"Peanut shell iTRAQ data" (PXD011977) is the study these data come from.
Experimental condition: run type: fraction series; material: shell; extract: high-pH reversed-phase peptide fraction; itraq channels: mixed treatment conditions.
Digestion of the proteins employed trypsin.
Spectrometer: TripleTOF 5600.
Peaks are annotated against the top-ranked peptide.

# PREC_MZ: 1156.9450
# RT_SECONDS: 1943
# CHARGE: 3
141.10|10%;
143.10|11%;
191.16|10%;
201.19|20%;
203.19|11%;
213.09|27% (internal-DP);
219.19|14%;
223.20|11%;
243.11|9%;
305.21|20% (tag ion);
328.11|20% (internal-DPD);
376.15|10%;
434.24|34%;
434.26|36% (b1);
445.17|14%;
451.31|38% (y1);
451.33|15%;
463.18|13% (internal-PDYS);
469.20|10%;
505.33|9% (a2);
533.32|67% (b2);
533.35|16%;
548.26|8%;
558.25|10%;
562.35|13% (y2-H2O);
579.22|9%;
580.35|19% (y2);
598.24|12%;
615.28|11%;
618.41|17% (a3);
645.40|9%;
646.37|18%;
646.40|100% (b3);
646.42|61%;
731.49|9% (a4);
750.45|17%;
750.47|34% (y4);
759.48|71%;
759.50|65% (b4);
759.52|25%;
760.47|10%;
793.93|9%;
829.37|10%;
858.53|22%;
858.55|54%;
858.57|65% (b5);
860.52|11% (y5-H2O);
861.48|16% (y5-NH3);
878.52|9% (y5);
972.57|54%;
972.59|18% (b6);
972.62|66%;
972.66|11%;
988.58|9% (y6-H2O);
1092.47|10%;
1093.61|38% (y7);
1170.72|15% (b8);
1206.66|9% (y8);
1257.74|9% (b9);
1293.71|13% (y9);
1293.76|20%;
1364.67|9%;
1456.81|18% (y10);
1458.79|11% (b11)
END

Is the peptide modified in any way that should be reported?
Yes, list an iTRAQ 8-plex tag on the N-terminus and an iTRAQ 8-plex tag on K26.

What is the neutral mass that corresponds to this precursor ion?
3467.813 Da. Working: subtract the proton mass 1.00728 from the m/z, then multiply by 3.

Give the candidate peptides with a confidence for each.
  [iTRAQ8plex]-EVLIVNPTSSNQVDPDYSLSQQGLEK[iTRAQ8plex] | firm

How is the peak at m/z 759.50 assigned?
Ion b4 is the peak at m/z 759.50: the first 4 residues (EVLI), charge 1+.